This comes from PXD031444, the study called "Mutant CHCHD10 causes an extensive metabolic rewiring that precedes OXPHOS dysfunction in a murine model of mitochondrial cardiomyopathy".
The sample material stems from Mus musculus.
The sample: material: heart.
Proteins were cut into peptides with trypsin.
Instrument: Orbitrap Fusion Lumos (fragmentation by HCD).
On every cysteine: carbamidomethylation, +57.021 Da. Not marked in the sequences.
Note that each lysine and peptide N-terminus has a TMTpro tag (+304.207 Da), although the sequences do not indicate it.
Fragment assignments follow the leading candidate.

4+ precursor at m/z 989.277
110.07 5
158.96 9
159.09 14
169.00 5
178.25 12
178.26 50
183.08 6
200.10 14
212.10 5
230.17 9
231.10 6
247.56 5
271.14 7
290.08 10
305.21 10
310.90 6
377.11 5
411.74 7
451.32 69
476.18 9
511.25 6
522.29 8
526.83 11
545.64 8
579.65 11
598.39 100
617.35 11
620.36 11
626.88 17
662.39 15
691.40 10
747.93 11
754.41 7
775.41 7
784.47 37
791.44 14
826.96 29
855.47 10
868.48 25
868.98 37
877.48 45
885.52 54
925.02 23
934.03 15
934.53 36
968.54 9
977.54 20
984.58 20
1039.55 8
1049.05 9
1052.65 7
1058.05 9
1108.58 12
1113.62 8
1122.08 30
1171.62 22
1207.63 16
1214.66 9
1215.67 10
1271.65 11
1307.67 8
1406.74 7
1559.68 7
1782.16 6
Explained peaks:
451.32,y1+
598.39,y2+
784.47,y3+
885.52,y4+
984.58,y5+
1113.62,y6+
1214.66,y7+
620.36,b3+
1052.65,b4+
526.83,b4++
626.88,b6++
662.39,b7++
747.93,b9++
791.44,b10++
826.96,b11++
877.48,b12++
934.03,b13++
977.54,b14++
1122.08,b16++
1171.62,b17++
868.48,y4-NH3+
868.98,b12-NH3++
925.02,b13-H2O++
968.54,b14-H2O++
1049.05,b15-NH3++
200.10,internal AQ
231.10,internal TE
271.14,internal AQA
290.08,internal CE
377.11,internal SCE
476.18,internal SCEV
159.09,imm. W
305.21,whole tag
1215.67,y7+ 13C
Peptide matches:
1. SEVKAEAGNSATLSCEVAQAQTEVTWFK | very strong
PTMs: only the fixed ones
Molecular formula: C154[13C]21H280N38[15N]6O56S
Theoretical neutral mass: 3953.0662 Da
Intensity explained: 70%
Backbone bonds with an ion: 19 of 27
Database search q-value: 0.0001
Protein match: Obscurin (Obscn, A2AAJ9)
Position in protein: 1239-1266
Organism: Mus musculus